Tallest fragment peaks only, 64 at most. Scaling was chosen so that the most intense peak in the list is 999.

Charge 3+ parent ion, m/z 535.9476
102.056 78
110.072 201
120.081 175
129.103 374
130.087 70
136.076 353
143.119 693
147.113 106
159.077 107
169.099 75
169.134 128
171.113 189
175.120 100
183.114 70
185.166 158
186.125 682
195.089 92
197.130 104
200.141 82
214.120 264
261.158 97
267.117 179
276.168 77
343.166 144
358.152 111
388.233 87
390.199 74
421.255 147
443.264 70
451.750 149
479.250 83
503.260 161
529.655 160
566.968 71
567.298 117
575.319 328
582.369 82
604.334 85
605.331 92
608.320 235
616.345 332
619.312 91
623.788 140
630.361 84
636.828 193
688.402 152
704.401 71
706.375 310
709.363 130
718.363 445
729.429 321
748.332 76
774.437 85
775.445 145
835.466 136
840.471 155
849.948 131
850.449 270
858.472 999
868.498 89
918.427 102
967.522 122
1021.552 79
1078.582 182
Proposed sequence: AVYGHGWFLGKEGGK
Confidence: secure, 99%
Other contenders: n/a
PTMs: none; Molecular formula: C76H108N20O19; Precursor error: +6.8 ppm; Bonds covered: 11 of 14; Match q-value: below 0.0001; From protein: Methionine--tRNA ligase (metG, A0A8S0WVU4); Residues: 312-326; Organism: Acididesulfobacillus acetoxydans; Order not fixed by the main ion series: A1-V2, G10-K11
What each peak is: 102.056 [Imm-E], 110.072 [Imm-H], 120.081 [Imm-F], 129.103 [y_1-18], 130.087 [y_1-17], 136.076 [Imm-Y], 143.119 [a_2], 147.113 [y_1], 171.113 [b_2], 186.125 [y_2-18], 261.158 [y_3], 358.152 [internal-YGH], 390.199 [y_4], 575.319 [y_6], 608.320 [y_11^2], 636.828 [y_12^2], 688.402 [y_7], 709.363 [y_13-18^2], 718.363 [y_13^2], 835.466 [y_8], 918.427 [b_8], 1021.552 [y_9], 1078.582 [y_10]
Probably co-isolated: NVEIIDNVR (2+, m/z 536.30): 175.120 [y_1], 214.120 [b_2], 343.166 [b_3], 388.233 [y_3], 503.260 [y_4], 616.345 [y_5], 729.429 [y_6], 858.472 [y_7]

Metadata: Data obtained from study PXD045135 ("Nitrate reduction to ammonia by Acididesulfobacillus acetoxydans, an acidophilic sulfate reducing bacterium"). The analysed material came from Acididesulfobacillus acetoxydans. Conditions of this sample: strain: DSM 29876; material: cells; medium: anoxic basal medium with glycerol and yeast extract; time: mid-exponential phase; treatment: sulfate as electron acceptor (20 mM sulfate). Proteins were digested with trypsin. Recorded with HCD fragmentation (instrument: Orbitrap Exploris 480).